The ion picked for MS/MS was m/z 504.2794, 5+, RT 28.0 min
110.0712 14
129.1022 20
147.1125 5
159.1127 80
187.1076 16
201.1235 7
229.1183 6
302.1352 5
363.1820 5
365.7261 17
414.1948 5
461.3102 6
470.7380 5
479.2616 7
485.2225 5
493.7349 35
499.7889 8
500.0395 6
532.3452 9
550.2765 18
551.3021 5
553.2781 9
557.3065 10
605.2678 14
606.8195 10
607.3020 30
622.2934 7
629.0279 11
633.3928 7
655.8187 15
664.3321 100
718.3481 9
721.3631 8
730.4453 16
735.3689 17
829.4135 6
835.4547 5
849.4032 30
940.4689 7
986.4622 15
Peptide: QAHIGDIITCHIRESIPTASVKK
Certainty: very likely, 90%
Precursor error: +2.9 ppm; Bond coverage: 7 of 22; Protein's organism: Akkermansia muciniphila; Measured neutral mass: 2516.361 Da; Stretches of unproven order: Q1-D6, T9-I16, S20-K22
Explained peaks: 129.1022 y1-18, 365.7261 y7^2, 730.4453 y7, 605.2678 b6-17, 110.0712 imm(H), 557.3065 y15^3, 532.3452 y5, 718.3481 b7-17, 622.2934 b6, 633.3928 y6, 829.4135 b15-17^2, 461.3102 y4, 835.4547 y15^2, 147.1125 y1
Probably co-isolated: SVDILHNQPFMGR [z=3] - 187.1076 b2, 302.1352 b3, 363.1820 y3, 607.3020 y5, 849.4032 y7, 986.4622 y8

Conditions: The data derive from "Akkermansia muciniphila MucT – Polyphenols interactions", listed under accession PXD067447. This one is from Akkermansia muciniphila ATCC BAA-835. Sample details: strain: MucT (ATCC BAA-835); material: cells; medium: basal medium; treatment: vehicle control; time: 12 h. Cleaved with trypsin. Instrument: Orbitrap Exploris 480; fragmentation: HCD.